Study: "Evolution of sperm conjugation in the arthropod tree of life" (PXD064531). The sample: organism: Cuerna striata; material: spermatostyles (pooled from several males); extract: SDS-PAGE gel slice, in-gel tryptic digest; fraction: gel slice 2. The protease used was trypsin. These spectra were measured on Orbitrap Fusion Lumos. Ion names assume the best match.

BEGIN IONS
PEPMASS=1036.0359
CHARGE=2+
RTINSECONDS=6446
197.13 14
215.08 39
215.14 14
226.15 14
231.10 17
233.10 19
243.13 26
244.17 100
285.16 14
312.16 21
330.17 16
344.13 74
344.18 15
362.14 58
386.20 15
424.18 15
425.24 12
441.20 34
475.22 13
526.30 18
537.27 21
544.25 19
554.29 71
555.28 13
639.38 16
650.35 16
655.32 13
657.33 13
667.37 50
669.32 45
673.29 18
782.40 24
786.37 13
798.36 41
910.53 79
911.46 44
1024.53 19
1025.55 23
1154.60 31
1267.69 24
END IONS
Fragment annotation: 244.17 -> y2; 910.53 -> y9; 1025.55 -> y10; 1154.60 -> y11; 1267.69 -> y12; 233.10 -> b2; 362.14 -> b3; 475.22 -> b4; 226.15 -> y2-H2O; 215.08 -> b2-H2O; 344.13 -> b3-H2O; 786.37 -> b7-H2O; 215.14 -> int(EI-CO); 231.10 -> int(TE); 243.13 -> int(EI); 285.16 -> int(GNL); 312.16 -> int(IES-H2O); 330.17 -> int(IES); 344.18 -> int(TEI); 386.20 -> int(TGNL); 554.29 -> int(PATGNL)
Putative IDs: {"MTEIESLLEDPATGNLIPK": 0.90}
Modifications: none | Formula: C90H151N21O32S | Intensity explained: 61% | Bond coverage: 8 of 18 | Observed mass: 2070.057 Da